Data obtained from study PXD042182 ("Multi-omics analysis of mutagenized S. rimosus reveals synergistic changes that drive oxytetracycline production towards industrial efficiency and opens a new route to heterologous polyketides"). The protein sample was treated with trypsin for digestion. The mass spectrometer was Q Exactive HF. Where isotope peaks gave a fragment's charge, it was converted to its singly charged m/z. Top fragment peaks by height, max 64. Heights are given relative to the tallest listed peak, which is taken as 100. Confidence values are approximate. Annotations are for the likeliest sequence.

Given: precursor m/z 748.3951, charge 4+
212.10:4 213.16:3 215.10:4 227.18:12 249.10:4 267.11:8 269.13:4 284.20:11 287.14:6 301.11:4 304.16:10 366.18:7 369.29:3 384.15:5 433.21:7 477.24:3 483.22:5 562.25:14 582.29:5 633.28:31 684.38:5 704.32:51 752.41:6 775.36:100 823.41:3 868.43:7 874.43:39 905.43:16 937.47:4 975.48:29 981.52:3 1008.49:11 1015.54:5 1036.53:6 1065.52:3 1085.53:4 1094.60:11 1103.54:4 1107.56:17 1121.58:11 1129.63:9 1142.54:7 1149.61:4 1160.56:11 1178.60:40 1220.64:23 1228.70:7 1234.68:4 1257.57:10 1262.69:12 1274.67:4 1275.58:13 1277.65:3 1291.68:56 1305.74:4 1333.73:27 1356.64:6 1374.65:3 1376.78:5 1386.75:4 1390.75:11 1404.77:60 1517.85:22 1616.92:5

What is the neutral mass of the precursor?
Mass (neutral) 2989.551 Da, computed as (m/z − 1.00728) × 4.

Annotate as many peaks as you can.
* 304.16 = y_2 +ER
* 433.21 = y_3 +E
* 562.25 = y_4 +E
* 633.28 = y_5 +A
* 704.32 = y_6 +A
* 775.36 = y_7 +A
* 874.43 = y_8 +V
* 975.48 = y_9 +T
* 1103.54 = y_10 +Q
* 1160.56 = y_11 +G
* 1275.58 = y_12 +D
* 1374.65 = y_13 +V
* 227.18 = b_2 +IL
* 284.20 = b_3 +G
* 1094.60 = b_10
* 1262.69 = b_12 +PA
* 1333.73 = b_13 +A
* 1404.77 = b_14 +A
* 1517.85 = b_15 +L
* 1616.92 = b_16 +V
* 287.14 = y_2-NH3
* 1085.53 = y_10-H2O
* 1142.54 = y_11-H2O
* 1257.57 = y_12-H2O
* 1356.64 = y_13-H2O
* 1386.75 = b_14-H2O
* 1305.74 = a_13
* 1376.78 = a_14
* 213.16 = internal LV
* 215.10 = internal VD
* 301.11 = internal DGQ

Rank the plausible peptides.
* ILGINALFHDPAAALVVDGQTVAAAEEER: 99%